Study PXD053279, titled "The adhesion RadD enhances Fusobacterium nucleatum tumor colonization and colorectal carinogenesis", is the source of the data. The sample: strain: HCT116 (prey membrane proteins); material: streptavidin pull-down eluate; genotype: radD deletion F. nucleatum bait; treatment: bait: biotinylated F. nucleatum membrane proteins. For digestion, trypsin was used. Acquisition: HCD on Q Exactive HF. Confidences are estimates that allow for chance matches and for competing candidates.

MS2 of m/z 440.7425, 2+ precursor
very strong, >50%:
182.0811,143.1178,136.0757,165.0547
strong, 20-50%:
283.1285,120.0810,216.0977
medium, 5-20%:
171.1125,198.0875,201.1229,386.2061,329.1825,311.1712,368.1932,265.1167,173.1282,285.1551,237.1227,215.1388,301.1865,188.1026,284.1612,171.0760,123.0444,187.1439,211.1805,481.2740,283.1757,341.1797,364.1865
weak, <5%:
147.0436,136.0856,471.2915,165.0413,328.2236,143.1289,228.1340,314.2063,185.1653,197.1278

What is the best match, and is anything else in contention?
{"GINTLVTY": "98%"}

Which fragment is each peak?
136.0757 (Imm-Y), 143.1178 (a2), 171.1125 (b2), 173.1282 (internal VT-CO), 182.0811 (y1), 187.1439 (internal TL-CO), 188.1026 (internal NT-CO), 197.1278 (internal TL-H2O), 198.0875 (internal NT-H2O), 201.1229 (internal VT), 215.1388 (internal TL), 216.0977 (internal NT), 228.1340 (internal IN), 265.1167 (y2-H2O), 283.1285 (y2), 285.1551 (b3), 311.1712 (internal INT-H2O), 314.2063 (internal TLV), 329.1825 (internal INT), 364.1865 (y3-H2O), 368.1932 (b4-H2O), 386.2061 (b4), 481.2740 (b5-H2O)